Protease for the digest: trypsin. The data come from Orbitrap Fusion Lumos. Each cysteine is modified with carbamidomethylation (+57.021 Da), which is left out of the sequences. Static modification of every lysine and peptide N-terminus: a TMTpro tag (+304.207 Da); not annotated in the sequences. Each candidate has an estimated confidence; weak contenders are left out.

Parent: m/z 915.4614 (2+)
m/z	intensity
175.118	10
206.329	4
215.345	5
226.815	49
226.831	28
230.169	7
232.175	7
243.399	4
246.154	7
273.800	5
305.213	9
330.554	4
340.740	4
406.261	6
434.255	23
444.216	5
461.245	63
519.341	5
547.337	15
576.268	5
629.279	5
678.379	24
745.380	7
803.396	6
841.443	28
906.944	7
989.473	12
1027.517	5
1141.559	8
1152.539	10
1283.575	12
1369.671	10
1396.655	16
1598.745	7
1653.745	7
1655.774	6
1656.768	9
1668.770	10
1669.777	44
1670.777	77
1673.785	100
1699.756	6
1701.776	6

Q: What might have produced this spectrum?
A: ELMYWNLDNTAR, probability 99%

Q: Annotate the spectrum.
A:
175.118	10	y1
206.329	4	?
215.345	5	?
226.815	49	?
226.831	28	?
230.169	7	?
232.175	7	?
243.399	4	?
246.154	7	y2
273.800	5	?
305.213	9	whole tag
330.554	4	?
340.740	4	?
406.261	6	a1
434.255	23	b1
444.216	5	y4-NH3
461.245	63	y4
519.341	5	a2
547.337	15	b2
576.268	5	y5
629.279	5	?
678.379	24	b3
745.380	7	?
803.396	6	y7
841.443	28	b4
906.944	7	precursor-NH3²⁺
989.473	12	y8
1027.517	5	b5
1141.559	8	b6
1152.539	10	y9
1283.575	12	y10
1369.671	10	b8
1396.655	16	y11
1598.745	7	?
1653.745	7	?
1655.774	6	b11
1656.768	9	b11+i
1668.770	10	?
1669.777	44	?
1670.777	77	?
1673.785	100	?
1699.756	6	?
1701.776	6	?

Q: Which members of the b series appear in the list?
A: b1, b2, b3, b4, b5, b6, b8 and b11.

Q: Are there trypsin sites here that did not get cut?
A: No.